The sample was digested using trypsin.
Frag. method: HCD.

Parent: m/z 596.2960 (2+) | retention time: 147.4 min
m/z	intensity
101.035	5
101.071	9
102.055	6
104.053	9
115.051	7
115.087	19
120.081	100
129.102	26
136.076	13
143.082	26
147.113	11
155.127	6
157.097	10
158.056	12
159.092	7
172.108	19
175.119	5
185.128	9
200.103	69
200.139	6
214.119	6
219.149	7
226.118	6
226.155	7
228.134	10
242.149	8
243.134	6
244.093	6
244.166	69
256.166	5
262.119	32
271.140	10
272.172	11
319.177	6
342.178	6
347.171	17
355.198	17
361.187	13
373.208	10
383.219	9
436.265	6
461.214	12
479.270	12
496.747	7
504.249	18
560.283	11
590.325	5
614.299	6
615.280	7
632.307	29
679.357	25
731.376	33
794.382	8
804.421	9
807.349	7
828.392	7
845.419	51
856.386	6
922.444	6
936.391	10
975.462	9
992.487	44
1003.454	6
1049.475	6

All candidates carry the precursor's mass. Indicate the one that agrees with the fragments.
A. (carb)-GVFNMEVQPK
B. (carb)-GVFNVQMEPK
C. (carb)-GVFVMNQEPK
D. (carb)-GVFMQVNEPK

Answer: B ((carb)-GVFNVQMEPK).

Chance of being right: 99%
Matched peaks:
147.113  y1
244.166  y2
373.208  y3
504.249  y4
632.307  y5
731.376  y6
845.419  y7
992.487  y8
496.747  y8++
101.035  b1
200.103  b2
347.171  b3
461.214  b4
560.283  b5
129.102  y1-H2O
226.155  y2-H2O
355.198  y3-H2O
614.299  y5-H2O
615.280  y5-NH3
828.392  y7-NH3
975.462  y8-NH3
172.108  a2
319.177  a3
200.139  internal VQ-CO
214.119  internal NV
228.134  internal VQ
262.119  internal FN
342.178  internal NVQ
361.187  internal VFN
101.071  Imm-Q
102.055  Imm-E
104.053  Imm-M
120.081  Imm-F